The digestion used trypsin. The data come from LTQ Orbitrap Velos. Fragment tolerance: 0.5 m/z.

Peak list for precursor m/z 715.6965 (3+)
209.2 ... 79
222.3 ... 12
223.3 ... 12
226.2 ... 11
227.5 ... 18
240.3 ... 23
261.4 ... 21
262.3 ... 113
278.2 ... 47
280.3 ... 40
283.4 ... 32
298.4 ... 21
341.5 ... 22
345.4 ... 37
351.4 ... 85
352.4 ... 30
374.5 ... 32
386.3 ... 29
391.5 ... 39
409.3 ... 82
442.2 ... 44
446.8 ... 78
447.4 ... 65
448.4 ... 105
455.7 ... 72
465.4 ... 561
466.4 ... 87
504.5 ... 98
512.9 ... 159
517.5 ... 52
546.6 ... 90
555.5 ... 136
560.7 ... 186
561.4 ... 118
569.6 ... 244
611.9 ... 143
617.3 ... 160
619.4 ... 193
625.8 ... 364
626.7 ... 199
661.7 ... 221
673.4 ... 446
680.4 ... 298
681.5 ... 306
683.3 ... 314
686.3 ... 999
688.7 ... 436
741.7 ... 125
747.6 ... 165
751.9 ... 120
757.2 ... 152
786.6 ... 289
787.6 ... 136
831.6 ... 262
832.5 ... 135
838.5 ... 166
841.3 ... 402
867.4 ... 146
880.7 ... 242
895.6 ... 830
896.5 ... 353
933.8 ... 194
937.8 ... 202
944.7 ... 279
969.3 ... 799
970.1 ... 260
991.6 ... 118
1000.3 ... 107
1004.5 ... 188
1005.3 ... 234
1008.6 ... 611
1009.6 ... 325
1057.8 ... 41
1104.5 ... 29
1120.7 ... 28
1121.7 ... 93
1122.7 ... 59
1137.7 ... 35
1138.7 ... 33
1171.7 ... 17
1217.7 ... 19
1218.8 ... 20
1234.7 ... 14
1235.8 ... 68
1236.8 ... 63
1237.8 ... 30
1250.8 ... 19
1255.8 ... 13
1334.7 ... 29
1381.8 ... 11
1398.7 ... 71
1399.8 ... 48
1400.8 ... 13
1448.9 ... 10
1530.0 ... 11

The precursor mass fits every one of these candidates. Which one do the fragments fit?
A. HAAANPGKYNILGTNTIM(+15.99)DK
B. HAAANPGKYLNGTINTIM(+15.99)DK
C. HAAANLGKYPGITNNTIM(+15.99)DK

Pick A, HAAANPGKYNILGTNTIM(+15.99)DK.

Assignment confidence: near certain, 99%
Assigned peaks: y2 = 262.3 | y3 = 409.3 | y7 = 838.5 | y8 = 895.6 | y9 = 1008.6 | y10 = 1121.7 | y11 = 1235.8 | y12 = 1398.7 | y15++ = 841.3 | y18++ = 969.3 | y19++ = 1004.5 | b2 = 209.2 | b3 = 280.3 | b4 = 351.4 | b5 = 465.4 | b7 = 619.4 | b8 = 747.6 | b10++ = 512.9 | b11 = 1137.7 | b11++ = 569.6 | b12 = 1250.8 | b12++ = 625.8 | b19++ = 1000.3 | b11-NH3 = 1120.7 | y8++ or b5-NH3 = 448.4 | y17++ or b18-H2O++ = 933.8 | b4 iso1 = 352.4 | b5 iso1 = 466.4 | y8 iso1 = 896.5 | y9 iso1 = 1009.6 | y10 iso1 = 1122.7 | y11 iso1 = 1236.8 | y12 iso1 = 1399.8